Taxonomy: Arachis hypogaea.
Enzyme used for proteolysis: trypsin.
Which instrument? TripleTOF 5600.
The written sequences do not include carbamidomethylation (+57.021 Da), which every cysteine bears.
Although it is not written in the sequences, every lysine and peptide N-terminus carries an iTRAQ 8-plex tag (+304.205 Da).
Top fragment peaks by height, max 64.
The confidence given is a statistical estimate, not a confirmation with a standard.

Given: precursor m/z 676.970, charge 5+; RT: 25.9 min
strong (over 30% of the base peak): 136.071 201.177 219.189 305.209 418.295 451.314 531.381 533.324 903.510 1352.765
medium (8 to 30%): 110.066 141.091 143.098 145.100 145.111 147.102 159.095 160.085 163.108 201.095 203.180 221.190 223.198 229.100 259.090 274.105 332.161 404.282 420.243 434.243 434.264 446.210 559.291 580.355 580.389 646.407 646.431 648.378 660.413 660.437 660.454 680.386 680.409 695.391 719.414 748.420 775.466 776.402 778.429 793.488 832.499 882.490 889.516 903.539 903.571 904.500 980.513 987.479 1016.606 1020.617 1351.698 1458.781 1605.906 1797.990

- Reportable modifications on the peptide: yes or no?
  No modifications to list.

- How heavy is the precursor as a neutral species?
  In daltons, 3379.814, from (m/z − 1.00728) × 5.

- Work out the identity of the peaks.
  y1 +K at 451.31 | y2 +E at 580.36 | y5 +DEY at 987.48 | y8 +SVK at 1605.91 | y10^2+ +SA at 882.49 | b1 +I at 418.30 | b2 +L at 531.38 | b3 +E at 660.41 | b4 +D at 775.47 | b5 +Q at 903.51 | b6 +I at 1016.61 | int(ESG) at 274.11

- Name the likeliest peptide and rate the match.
  ILEDQIAESGEQSASVKDEYEK 99%

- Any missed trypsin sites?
  missed=1; after K17.

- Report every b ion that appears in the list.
  b1, b2, b3, b4, b5 and b6.

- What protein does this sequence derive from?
  WIT1/2 N-terminal helical bundle domain-containing protein (Ahy_A03g016214, A0A445E2K3), residues 822 to 843.